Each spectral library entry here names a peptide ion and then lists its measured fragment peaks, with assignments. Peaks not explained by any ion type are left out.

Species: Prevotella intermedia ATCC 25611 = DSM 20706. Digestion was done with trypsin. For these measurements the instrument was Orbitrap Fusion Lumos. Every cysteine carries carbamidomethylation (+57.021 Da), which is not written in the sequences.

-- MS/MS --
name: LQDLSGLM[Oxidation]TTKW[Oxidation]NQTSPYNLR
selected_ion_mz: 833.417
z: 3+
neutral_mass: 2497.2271
      m/z Intensity       Ion
=============================
  136.076        23 Y immonium
  175.119        32        y1
  201.123        19 internal-LS
  225.124        32     b2-17
  229.118        13 internal-DL
  230.150        11 internal-TK
  242.150        69        b2
  244.093        36 internal-QD
  249.090        11 internal-M[Oxidation]T
  258.145        15 internal-LSG
  288.203        13        y2
  340.151        19     b3-17
  357.177       100        b3
  402.246        14        y3
  638.809        37  y10-18^2
  645.335         9     y5-17
  662.363        83        y5
  711.860        12     y11^2
  749.395        68        y6
  762.383        10     y12^2
  850.443        67        y7
  886.428        15     y14^2
  939.482        13  y16-64^2
  939.980        19 y16-64^2 iso1
  961.483        10     y8-17
  971.479        23     y16^2
  978.502        37        y8
  982.996        23  y17-64^2
 1006.485        13  y17-17^2
 1014.994        37     y17^2
 1039.538        10  y18-64^2
 1071.535        12     y18^2
 1075.516        10     y9-17
 1092.543        51        y9
 1097.051        38  y19-64^2
 1120.052         9  y19-18^2
 1120.541        20  y19-17^2
 1129.052        38     y19^2
 1276.608        45    y10-18
 1294.619        78       y10
 1422.714        23       y11
 1523.760        22       y12
 1624.811        18       y13
Conf.: 90%

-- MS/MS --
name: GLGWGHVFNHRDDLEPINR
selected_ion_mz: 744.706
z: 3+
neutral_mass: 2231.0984
      m/z Intensity       Ion
=============================
  110.071        29 H immonium
  112.086        11 R-17 immonium
  120.080        23 F immonium
  143.118        38        a2
  159.091        48 W immonium
  171.112        19        b2
  175.118        46        y1
  195.087        15 internal-GH
  216.113        14 internal-GW-28
  228.134        16        b3
  244.107        10 internal-GW
  272.136        12     y2-17
  499.299        39        y4
  608.296        10        b6
  688.003        12     y17^3
  688.338        27 y17^3 iso1
  689.846        18     y11^2
  690.344        19 y11^2 iso1
  707.368        12        b7
  739.032        12 parent-17^3
  741.425        33        y6
  754.863        12  y12-17^2
  763.378        63     y12^2
  763.880        68 y12^2 iso1
  804.398        10  y13-17^2
  812.912        40     y13^2
  813.415        61 y13^2 iso1
  856.458        11        y7
  858.901        11  b15-17^2
  867.415        11     b15^2
  881.441        34     y14^2
  901.440        13  y15-17^2
  901.944        16 y15-17^2 iso1
  909.954       100     y15^2
 1031.502        36     y17^2
Conf.: 99%